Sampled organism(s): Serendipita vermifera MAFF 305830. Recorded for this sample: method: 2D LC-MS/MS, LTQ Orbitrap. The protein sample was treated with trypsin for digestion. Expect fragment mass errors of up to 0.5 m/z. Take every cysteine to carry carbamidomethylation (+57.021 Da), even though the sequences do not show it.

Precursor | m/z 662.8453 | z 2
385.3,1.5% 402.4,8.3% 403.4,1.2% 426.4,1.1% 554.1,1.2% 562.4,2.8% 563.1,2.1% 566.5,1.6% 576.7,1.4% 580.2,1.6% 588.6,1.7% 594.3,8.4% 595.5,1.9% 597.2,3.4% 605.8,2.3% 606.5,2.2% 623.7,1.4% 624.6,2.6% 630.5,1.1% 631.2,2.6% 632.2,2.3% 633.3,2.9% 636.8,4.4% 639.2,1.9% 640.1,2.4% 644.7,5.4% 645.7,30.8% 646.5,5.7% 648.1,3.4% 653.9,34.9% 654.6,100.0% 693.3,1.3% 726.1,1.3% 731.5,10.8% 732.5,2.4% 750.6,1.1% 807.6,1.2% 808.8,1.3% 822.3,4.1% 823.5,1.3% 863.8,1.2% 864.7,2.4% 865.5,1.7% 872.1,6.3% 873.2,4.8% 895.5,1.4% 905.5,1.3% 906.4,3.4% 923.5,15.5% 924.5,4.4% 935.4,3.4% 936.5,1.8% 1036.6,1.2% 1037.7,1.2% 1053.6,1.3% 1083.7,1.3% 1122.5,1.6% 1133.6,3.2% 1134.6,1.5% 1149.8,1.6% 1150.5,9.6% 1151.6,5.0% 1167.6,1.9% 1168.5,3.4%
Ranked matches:
#1 NSKIEISELNR with a sodium ion in place of a proton (+21.982 Da); the site is not settled, probability 0.90
Organism: Homo sapiens
Precursor neutral mass: 1323.676 Da
Fragment matches:
402.4,y3
403.4,y3 isotope
562.4,y9^2+
594.3,b5
595.5,b5 isotope
605.8,y10^2+
653.9,precursor-18^2+
731.5,y6
732.5,y6 isotope
906.4,b8-17
923.5,b8
924.5,b8 isotope
1133.6,b10-17
1134.6,b10-17 isotope
1150.5,b10
1151.6,b10 isotope